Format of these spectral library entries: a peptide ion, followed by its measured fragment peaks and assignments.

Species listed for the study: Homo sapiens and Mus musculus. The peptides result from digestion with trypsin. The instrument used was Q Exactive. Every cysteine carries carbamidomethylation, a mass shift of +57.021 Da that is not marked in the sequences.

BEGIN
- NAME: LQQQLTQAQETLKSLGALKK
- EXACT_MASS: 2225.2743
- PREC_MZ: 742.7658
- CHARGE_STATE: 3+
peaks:
984.562 : 100% y18-NH3²⁺
242.149 : 87% b2
808.470 : 82% y15²⁺
993.071 : 53% y18²⁺
178.053 : 48%
865.011 : 45% y16²⁺
929.044 : 40% y17²⁺
210.024 : 37%
225.122 : 36% b2-NH3
826.077 : 35%
1007.540 : 34%
1005.565 : 33%
1056.090 : 32%
656.714 : 31%
920.531 : 28% y17-NH3²⁺
215.139 : 28% int(LT)
693.917 : 27% y13²⁺
1386.841 : 27% y13
257.124 : 26% int(QQ)
716.463 : 24% y7
370.207 : 23% b3
699.066 : 23%
187.143 : 22% int(LT-CO)
275.207 : 21% y2
976.061 : 21%
1187.737 : 21% y11
984.065 : 21% y18-H2O²⁺
185.165 : 20%
656.380 : 20%
757.949 : 19% y14²⁺
1048.587 : 19% y19-NH3²⁺
925.585 : 18%
175.119 : 18%
197.128 : 18% int(LT-H2O)
240.098 : 18%
825.739 : 17%
230.113 : 17% int(TQ)
934.534 : 17%
867.471 : 16%
935.017 : 16%
994.088 : 16%
368.158 : 16%
920.026 : 15% y17-H2O²⁺
731.423 : 15%
299.062 : 14%
913.505 : 14%
847.977 : 14%
749.439 : 14% y14-NH3²⁺
970.555 : 14%
693.397 : 13%
397.024 : 13%
530.325 : 13%
214.154 : 13% a2
169.097 : 13%
353.181 : 12% b3-NH3
325.186 : 12%
359.026 : 12%
539.322 : 12%
226.119 : 12%
1058.701 : 11% y10
975.553 : 11%
1315.811 : 11%
799.961 : 11% y15-NH3²⁺
498.272 : 11% b4
END
Reliability: 99%

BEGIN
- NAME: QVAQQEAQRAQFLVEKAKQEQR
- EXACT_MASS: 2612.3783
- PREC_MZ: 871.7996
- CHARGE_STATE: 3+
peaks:
866.126 : 100% p-NH3³⁺
210.025 : 75%
865.795 : 40% p-H2O³⁺
1193.634 : 33% y20²⁺
1016.545 : 21% y8
200.139 : 20% a2
343.027 : 20%
1158.607 : 17%
1115.611 : 17% y9
796.419 : 15% y20³⁺ isotope
1094.089 : 14% y18²⁺
759.414 : 14% y6
303.177 : 13% y2
260.040 : 12%
211.009 : 11%
860.446 : 11%
850.102 : 10%
1030.064 : 9% y17²⁺
688.374 : 9% y5
693.341 : 8% b12²⁺
1200.633 : 8%
228.134 : 8% b2
851.779 : 8%
1054.601 : 8%
796.089 : 7% y20³⁺
965.540 : 7% y16²⁺
887.501 : 7% y7
672.391 : 7%
860.122 : 7%
444.257 : 7% y7²⁺
1156.102 : 7% b20²⁺
183.112 : 7%
827.901 : 6%
212.040 : 6%
212.021 : 6%
747.876 : 6%
353.602 : 6%
615.354 : 6%
614.861 : 6% y10²⁺
829.431 : 6%
299.171 : 6% b3
512.901 : 5%
619.809 : 5% b11²⁺
179.978 : 5%
325.177 : 5%
283.322 : 5%
296.783 : 5%
END
Reliability: 99%

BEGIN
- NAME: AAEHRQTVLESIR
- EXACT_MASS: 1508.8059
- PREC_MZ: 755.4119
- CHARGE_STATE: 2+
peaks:
619.851 : 100% y10²⁺
746.898 : 85% p-NH3²⁺
175.119 : 55% y1
120.081 : 51%
873.417 : 50%
1045.496 : 41%
944.452 : 35%
802.379 : 30%
559.296 : 21% b10-H2O²⁺
129.102 : 19%
375.235 : 19% y3
746.405 : 19% p-H2O²⁺
1132.535 : 18%
1219.553 : 16%
733.399 : 16%
674.320 : 15%
1135.564 : 15%
659.350 : 15% b12-H2O²⁺
611.821 : 15%
945.537 : 15% y8
602.804 : 15% b11-H2O²⁺
1096.508 : 13%
1307.702 : 11%
738.402 : 11%
1001.485 : 11%
1555.093 : 10%
400.957 : 10%
210.026 : 10%
147.113 : 10%
274.119 : 10%
110.071 : 10% immonium H
444.098 : 9%
740.401 : 9%
565.284 : 9% b5
367.857 : 9%
226.118 : 9%
504.272 : 8% y4
886.454 : 8%
213.053 : 8%
583.250 : 8%
239.721 : 8%
310.460 : 8%
115.087 : 8% a2
END
Reliability: 99%

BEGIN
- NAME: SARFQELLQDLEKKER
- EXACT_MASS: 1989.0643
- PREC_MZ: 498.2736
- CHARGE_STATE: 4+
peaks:
210.025 : 100%
481.094 : 85%
579.827 : 44% y9²⁺
288.029 : 44%
200.985 : 33%
269.077 : 32%
719.344 : 30% b6
301.049 : 30%
514.773 : 29% y8-NH3²⁺
211.009 : 28%
199.035 : 25%
463.083 : 22%
178.052 : 19%
917.504 : 17% y7
195.014 : 16%
171.148 : 16%
237.006 : 16%
514.279 : 16% y8-H2O²⁺
523.284 : 15% y8²⁺
257.064 : 14%
636.369 : 14% y10²⁺
268.979 : 13%
224.085 : 13%
319.059 : 12%
386.018 : 12%
560.350 : 11% y4
166.998 : 11%
590.306 : 11% b5
832.430 : 10% b7
175.118 : 10% y1
270.006 : 9%
459.254 : 9% y7²⁺
802.476 : 9% y6
167.063 : 8%
361.068 : 8%
321.074 : 8%
1045.554 : 8% y8
225.068 : 8%
432.254 : 8% y3
257.040 : 8%
192.998 : 8%
689.397 : 7% y5
240.138 : 7%
304.159 : 7% y2
691.355 : 7% a6
462.989 : 7%
321.889 : 7%
562.302 : 7%
286.992 : 6%
203.019 : 6%
289.013 : 6%
215.138 : 6%
177.003 : 5%
327.081 : 5%
218.996 : 5%
179.037 : 5%
702.320 : 5% b6-NH3
244.093 : 5%
159.091 : 5%
379.082 : 5%
303.064 : 5%
168.072 : 5%
205.035 : 5%
445.074 : 5%
END
Reliability: 99%

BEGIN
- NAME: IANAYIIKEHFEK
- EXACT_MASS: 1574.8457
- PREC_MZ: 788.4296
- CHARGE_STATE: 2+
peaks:
561.365 : 100%
560.863 : 76%
129.102 : 68% y1-H2O
549.339 : 45%
652.413 : 43%
210.025 : 37%
178.053 : 37%
198.069 : 28%
723.450 : 19%
1043.594 : 13% y8
587.347 : 13%
109.076 : 13%
469.314 : 13%
930.506 : 12% y7
136.076 : 12% immonium Y
299.171 : 11% b3
1206.658 : 11% y9
147.113 : 10% y1
316.150 : 9%
731.891 : 9% y12²⁺
370.208 : 9% b4
560.282 : 8% y4
398.276 : 8%
185.128 : 8% b2
696.367 : 8% y11²⁺
258.145 : 7% y2-H2O
1044.580 : 7%
1277.691 : 7% y10
699.455 : 7%
173.128 : 7%
157.133 : 7% a2
817.423 : 7% y6
175.119 : 6%
242.186 : 6%
130.086 : 6% y1-NH3
423.223 : 6% y3
143.117 : 6%
451.303 : 6%
350.229 : 6%
186.087 : 6%
426.778 : 6%
276.156 : 5% y2
187.144 : 5%
1118.558 : 5%
426.276 : 5%
1120.715 : 5%
687.890 : 5%
796.888 : 5%
129.112 : 5%
931.495 : 5%
160.042 : 5%
838.932 : 5%
464.286 : 5%
176.019 : 4%
533.270 : 4% b5
215.139 : 4%
110.071 : 4% immonium H
780.413 : 4%
897.480 : 4%
715.878 : 4%
342.217 : 4%
200.138 : 4%
349.149 : 4% int(NAY)
779.406 : 4%
END
Reliability: 99%